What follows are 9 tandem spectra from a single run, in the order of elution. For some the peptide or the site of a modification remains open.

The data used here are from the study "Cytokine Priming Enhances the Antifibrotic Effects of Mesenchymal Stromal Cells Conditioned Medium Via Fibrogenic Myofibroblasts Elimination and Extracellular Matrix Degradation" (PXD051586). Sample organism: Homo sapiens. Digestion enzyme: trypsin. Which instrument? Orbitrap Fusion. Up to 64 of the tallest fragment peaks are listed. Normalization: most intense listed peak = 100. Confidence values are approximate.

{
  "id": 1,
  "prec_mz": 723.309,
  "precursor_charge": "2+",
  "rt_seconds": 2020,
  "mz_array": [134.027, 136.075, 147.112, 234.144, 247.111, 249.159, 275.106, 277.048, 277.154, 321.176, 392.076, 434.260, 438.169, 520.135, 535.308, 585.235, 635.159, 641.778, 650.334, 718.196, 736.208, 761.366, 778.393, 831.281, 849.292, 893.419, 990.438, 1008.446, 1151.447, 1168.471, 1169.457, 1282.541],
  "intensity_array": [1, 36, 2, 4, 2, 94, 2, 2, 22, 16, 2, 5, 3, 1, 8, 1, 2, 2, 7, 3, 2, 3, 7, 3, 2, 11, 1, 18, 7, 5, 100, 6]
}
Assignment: YIC(cm)DN(deam)QDTISSK
ID confidence: 99%
Modified residues: carboxymethylation on C3 and deamidation on N5 | Calculated monoisotopic mass: 1444.6028 Da | Explained intensity: 95% | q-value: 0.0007
Ions assigned: {"imm(Y)": 136.075, "y1": 147.112, "y2": 234.144, "IC(cm)-CO internal": 247.111, "a2": 249.159, "IC(cm) internal": 275.106, "C(cm)D internal": 277.048, "b2": 277.154, "y3": 321.176, "C(cm)DN(deam) internal": 392.076, "y4": 434.260, "b3": 438.169, "C(cm)DN(deam)Q internal": 520.135, "y5": 535.308, "y10++": 585.235, "y11++": 641.778, "y6": 650.334, "y7-NH3": 761.366, "y7": 778.393, "y8": 893.419, "y9-H2O": 990.438, "y9": 1008.446, "y10-H2O": 1151.447, "y10": 1169.457, "y11": 1282.541}

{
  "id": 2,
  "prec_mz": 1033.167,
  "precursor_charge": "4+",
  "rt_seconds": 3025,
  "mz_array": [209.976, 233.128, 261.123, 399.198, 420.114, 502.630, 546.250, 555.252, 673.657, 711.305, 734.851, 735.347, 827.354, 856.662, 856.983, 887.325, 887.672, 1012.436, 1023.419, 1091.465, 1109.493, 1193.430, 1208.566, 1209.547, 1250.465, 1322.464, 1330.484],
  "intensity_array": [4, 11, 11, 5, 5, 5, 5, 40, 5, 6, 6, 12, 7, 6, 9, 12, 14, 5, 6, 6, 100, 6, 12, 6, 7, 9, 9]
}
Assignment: IGDTC(cm)DNNQDIDEDGHQNNLDNC(cm)PYVPNANQADHDK selected as M+2
ID confidence: 45%
Other possibilities: none of these (prob. 55%)
Ions assigned: {"PY-CO internal": 233.128, "PY internal": 261.123, "y3": 399.198, "y10-H2O++": 546.250, "y10++": 555.252, "y13++": 734.851, "y13++ iso1": 735.347, "y7": 827.354, "y9": 1012.436, "y10-H2O": 1091.465, "y10": 1109.493, "y11": 1208.566, "b23++": 1330.484}

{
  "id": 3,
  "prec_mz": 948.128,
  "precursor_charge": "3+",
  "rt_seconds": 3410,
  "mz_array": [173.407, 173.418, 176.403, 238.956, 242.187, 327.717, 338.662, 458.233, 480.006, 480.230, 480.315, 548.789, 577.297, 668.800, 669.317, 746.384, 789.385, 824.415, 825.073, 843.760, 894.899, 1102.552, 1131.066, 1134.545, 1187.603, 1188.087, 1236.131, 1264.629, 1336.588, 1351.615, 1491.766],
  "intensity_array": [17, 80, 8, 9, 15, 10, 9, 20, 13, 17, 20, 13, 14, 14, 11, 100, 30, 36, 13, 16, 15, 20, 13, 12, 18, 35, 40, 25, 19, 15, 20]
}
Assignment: GEQGPP(ox)GPP(ox)GFQGLPGPSGPAGEVGKPGER
ID confidence: 35%
Other possibilities: none of these (prob. 65%)
Ions assigned: {"y4": 458.233, "y11++": 548.789, "y12++": 577.297, "y16++": 746.384, "y23++": 1102.552, "y24++": 1131.066, "y25++": 1187.603, "y26++": 1236.131, "y27++": 1264.629, "b14": 1351.615, "y16": 1491.766}

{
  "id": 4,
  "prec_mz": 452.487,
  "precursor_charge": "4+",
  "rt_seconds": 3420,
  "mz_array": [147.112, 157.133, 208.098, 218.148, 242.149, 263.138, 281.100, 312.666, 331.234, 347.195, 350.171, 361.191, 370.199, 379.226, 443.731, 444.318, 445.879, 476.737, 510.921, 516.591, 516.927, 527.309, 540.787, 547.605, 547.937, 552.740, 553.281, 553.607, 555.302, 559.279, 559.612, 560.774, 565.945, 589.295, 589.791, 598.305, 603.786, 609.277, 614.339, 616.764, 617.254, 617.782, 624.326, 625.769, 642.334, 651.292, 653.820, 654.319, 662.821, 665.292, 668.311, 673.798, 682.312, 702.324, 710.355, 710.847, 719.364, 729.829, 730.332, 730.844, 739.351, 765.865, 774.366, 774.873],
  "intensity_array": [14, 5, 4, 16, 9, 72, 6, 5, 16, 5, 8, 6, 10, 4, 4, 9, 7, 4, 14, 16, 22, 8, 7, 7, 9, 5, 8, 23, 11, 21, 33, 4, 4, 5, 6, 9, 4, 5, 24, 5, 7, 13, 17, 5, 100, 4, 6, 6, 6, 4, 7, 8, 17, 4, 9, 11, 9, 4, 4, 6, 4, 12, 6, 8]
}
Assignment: no peptide assigned

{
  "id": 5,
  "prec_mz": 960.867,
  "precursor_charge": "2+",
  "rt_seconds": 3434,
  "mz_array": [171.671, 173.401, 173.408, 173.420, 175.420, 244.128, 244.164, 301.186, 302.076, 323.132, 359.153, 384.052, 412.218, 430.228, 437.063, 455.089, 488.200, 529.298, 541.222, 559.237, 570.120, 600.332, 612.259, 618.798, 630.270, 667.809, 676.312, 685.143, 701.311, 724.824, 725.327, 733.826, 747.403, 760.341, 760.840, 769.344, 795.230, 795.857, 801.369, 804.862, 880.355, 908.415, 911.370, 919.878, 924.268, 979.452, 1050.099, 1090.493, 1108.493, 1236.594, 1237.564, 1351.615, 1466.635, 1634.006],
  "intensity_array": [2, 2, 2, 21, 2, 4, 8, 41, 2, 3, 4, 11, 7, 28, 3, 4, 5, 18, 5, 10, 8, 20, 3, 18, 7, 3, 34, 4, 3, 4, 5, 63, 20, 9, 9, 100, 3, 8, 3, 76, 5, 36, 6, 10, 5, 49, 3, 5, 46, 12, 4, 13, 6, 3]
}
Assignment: C(triox)C(cm)AADDKEAC(cm)FAVEGPK
ID confidence: 90%
Modified residues: trioxidation on C1, carboxymethylation on C2 and carboxymethylation on C10 | Calculated monoisotopic mass: 1919.7223 Da | Explained intensity: 87% | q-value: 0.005
Ions assigned: {"DK internal": 244.128, "y2": 244.164, "y3": 301.186, "DDK internal": 359.153, "b3": 384.052, "y4-H2O": 412.218, "y4": 430.228, "b4": 455.089, "DDKE internal": 488.200, "y5": 529.298, "b5": 570.120, "y6": 600.332, "y11++": 618.798, "y12++": 676.312, "b6": 685.143, "y13-H2O++": 724.824, "y13-H2O++ iso1": 725.327, "y13++": 733.826, "y7": 747.403, "y14-H2O++": 760.341, "y14-H2O++ iso1": 760.840, "y14++": 769.344, "b7-H2O": 795.230, "y15-H2O++": 795.857, "y15++": 804.862, "y8": 908.415, "b8-H2O": 924.268, "y9": 979.452, "y10-H2O": 1090.493, "y10": 1108.493, "y11": 1236.594, "y12": 1351.615, "y13": 1466.635}

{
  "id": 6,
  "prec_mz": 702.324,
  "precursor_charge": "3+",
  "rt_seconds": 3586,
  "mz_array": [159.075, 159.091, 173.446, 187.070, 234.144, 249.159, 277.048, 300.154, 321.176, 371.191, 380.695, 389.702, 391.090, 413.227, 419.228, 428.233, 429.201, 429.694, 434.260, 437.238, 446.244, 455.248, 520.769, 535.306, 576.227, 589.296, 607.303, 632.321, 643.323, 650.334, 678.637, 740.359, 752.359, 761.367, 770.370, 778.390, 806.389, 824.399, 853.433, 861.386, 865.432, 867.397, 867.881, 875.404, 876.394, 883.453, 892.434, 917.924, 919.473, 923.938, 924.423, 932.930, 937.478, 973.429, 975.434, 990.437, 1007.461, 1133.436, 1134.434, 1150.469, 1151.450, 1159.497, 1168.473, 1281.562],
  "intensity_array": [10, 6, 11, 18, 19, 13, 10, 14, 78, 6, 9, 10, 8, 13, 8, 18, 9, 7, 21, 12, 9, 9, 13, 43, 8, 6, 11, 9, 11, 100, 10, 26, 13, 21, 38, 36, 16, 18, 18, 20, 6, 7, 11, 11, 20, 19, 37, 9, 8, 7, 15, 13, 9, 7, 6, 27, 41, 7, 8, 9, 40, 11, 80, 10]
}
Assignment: ADLAK(hex)YIC(cm)DNQDTISSK
ID confidence: 90%
Modified residues: a hexose on K5 and carboxymethylation on C8 | Calculated monoisotopic mass: 2103.9518 Da | Explained intensity: 65% | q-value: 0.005
Ions assigned: {"a2": 159.075, "b2": 187.070, "y2": 234.144, "C(cm)D internal": 277.048, "b3": 300.154, "y3": 321.176, "b4": 371.191, "y7-H2O++": 380.695, "y7++": 389.702, "C(cm)DN internal": 391.090, "y4": 434.260, "y5": 535.306, "y10-NH3++": 576.227, "y6-H2O": 632.321, "b5-H2O": 643.323, "y6": 650.334, "y7-NH3": 761.367, "y7": 778.390, "b6-H2O": 806.389, "b6": 824.399, "y13++": 867.881, "y8-NH3": 875.404, "y8": 892.434, "b7-H2O": 919.473, "b7": 937.478, "y9-NH3": 990.437, "y9": 1007.461, "y10-H2O": 1150.469, "y10-NH3": 1151.450, "y10": 1168.473, "y11": 1281.562}

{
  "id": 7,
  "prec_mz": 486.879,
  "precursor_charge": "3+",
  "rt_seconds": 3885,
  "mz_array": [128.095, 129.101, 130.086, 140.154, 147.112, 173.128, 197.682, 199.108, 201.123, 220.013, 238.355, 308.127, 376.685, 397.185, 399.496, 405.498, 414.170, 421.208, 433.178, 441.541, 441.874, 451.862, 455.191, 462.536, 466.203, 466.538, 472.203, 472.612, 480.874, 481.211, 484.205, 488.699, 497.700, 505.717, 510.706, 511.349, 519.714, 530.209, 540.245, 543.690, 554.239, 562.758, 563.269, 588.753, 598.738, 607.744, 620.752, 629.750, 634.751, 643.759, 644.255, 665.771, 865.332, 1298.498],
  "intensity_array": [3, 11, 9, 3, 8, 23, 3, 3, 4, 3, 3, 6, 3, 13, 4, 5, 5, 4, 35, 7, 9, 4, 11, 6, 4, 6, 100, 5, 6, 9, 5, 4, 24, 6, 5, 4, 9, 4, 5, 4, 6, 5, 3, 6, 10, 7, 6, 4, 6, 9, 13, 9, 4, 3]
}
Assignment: SLHTLFGDELC(cm)K, carrying a calcium ion in place of two protons (+37.947 Da) at an undetermined site
ID confidence: 90%
Ions assigned: {"y1-H2O": 129.101, "y1-NH3": 130.086, "y1": 147.112, "a2": 173.128, "b2": 201.123, "y2": 308.127, "y3": 421.208, "b8++": 455.191, "precursor-H2O+++": 480.874, "precursor-NH3+++": 481.211, "y8++": 510.706, "b9++": 519.714, "y10-H2O++": 620.752, "y10++": 629.750}

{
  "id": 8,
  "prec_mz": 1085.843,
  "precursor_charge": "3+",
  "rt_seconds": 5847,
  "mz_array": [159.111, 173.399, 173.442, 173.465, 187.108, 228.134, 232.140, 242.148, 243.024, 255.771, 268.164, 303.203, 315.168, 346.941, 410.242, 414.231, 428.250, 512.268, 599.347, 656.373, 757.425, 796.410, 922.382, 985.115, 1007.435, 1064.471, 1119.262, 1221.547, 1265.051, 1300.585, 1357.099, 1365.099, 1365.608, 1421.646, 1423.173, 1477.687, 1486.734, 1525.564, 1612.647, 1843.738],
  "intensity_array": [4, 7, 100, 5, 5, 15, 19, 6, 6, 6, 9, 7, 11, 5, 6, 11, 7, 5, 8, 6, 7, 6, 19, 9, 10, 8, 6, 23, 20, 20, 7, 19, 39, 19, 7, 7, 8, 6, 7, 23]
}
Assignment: VSVQLEASPAFLAVPEKEQETYC(cm)IC(cm)GN(deam)GR
ID confidence: 90%
Modified residues: carboxymethylation on C23, carboxymethylation on C25 and deamidation on N27 | Calculated monoisotopic mass: 3254.5111 Da | Explained intensity: 55%
Ions assigned: {"a2": 159.111, "b2": 187.108, "VQ internal": 228.134, "y2": 232.140, "QL internal": 242.148, "b3-H2O": 268.164, "SVQ internal": 315.168, "b4": 414.231, "SVQL internal": 428.250, "b8-H2O": 796.410, "y15++": 922.382, "y17++": 1007.435, "y21++": 1221.547, "y22++": 1265.051, "y23++": 1300.585, "y24++": 1365.099, "y24++ iso1": 1365.608, "y25++": 1421.646, "y15": 1843.738}

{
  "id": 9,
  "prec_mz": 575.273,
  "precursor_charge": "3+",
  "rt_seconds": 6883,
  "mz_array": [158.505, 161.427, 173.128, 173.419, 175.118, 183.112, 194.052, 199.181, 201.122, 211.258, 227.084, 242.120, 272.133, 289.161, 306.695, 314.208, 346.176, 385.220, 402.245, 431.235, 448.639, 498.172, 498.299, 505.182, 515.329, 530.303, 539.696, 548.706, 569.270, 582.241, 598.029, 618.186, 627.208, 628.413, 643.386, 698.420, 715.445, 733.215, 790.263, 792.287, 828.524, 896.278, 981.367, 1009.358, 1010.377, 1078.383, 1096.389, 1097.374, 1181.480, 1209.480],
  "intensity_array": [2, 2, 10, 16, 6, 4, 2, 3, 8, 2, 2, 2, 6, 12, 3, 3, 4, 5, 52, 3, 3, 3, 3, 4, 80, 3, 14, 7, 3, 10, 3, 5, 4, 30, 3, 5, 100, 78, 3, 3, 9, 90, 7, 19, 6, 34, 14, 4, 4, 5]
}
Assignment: M(ox)PC(cm)TED(-h2o)YLSLILNR
ID confidence: 30%
Other possibilities: M(ox)PC(cm)T(-h2o)EDYLSLILNR (prob. 25%); M(ox)PC(cm)TE(-h2o)DYLSLILNR (prob. 25%); none of these (prob. 20%)
Ions assigned under the best match: {"LS-CO internal": 173.128, "y1": 175.118, "LS-H2O internal": 183.112, "LS internal": 201.122, "b2-H2O": 227.084, "y2-NH3": 272.133, "y2": 289.161, "LSL internal": 314.208, "y3-NH3": 385.220, "y3": 402.245, "y4-NH3": 498.299, "y4": 515.329, "precursor-H2O+++": 569.270, "b5-H2O": 618.186, "y5": 628.413, "y6-NH3": 698.420, "y6": 715.445, "b6": 733.215, "y7": 828.524, "b7": 896.278, "a8": 981.367, "b8": 1009.358, "b9-H2O": 1078.383, "b9": 1096.389, "a10": 1181.480, "b10": 1209.480}